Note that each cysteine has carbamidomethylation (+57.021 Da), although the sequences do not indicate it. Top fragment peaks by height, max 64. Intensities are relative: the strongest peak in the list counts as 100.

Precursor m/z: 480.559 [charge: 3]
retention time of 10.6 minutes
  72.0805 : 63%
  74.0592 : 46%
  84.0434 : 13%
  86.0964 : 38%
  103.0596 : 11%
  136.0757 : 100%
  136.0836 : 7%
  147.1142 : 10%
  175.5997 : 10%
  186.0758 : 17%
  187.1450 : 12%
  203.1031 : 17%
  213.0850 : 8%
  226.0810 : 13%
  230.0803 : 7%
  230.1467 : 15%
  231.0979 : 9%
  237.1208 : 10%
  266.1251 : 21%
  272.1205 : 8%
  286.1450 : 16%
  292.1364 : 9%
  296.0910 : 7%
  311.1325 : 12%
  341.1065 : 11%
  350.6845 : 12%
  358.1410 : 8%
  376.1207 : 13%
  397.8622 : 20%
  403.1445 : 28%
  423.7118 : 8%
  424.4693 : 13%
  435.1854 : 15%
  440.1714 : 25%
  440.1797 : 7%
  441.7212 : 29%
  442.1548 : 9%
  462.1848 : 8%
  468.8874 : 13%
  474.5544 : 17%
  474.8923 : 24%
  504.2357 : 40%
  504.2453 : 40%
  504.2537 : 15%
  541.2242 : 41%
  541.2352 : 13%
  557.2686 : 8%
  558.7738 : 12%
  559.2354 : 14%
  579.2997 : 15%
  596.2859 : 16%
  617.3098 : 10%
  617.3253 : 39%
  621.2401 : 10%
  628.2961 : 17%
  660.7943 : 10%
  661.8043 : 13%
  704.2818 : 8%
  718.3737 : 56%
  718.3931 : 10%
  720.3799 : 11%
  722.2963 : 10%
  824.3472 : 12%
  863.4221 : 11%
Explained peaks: 72.0805: immonium V; 74.0592: y1^2; 84.0434: immonium E-H2O; 86.0964: immonium L/I; 136.0757: immonium Y; 147.1142: y1; 203.1031: a2; 213.0850: b2-H2O; 231.0979: b2; 350.6845: y6-H2O^2; 403.1445: b4; 435.1854: int. DGVY; 442.1548: b5-H2O; 474.5544: prec-H2O^3; 474.8923: prec-NH3^3; 504.2453: y4; 541.2242: b6-H2O; 559.2354: b6; 596.2859: y11-H2O^2; 617.3253: y5; 660.7943: y12-H2O^2; 704.2818: b7-H2O; 718.3737: y6; 722.2963: b7; 863.4221: y7-H2O
Matches: {"TEGDGVYTLNNEK": "confident"}
PTMs: none
Calculated monoisotopic mass: 1438.6576 Da
Intensity explained: 56%
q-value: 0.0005
Source protein: Haptoglobin (HP, P00738)
Measured neutral mass: 1438.655 Da

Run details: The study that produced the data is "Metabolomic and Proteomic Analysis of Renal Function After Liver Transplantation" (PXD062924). Species: Homo sapiens. The sample: run type: pooled QC; method: iterative MS/MS, 8 µl injection, HSA/immunoglobulin depleted. Proteins were cut into peptides with trypsin. How were the ions fragmented? By CID.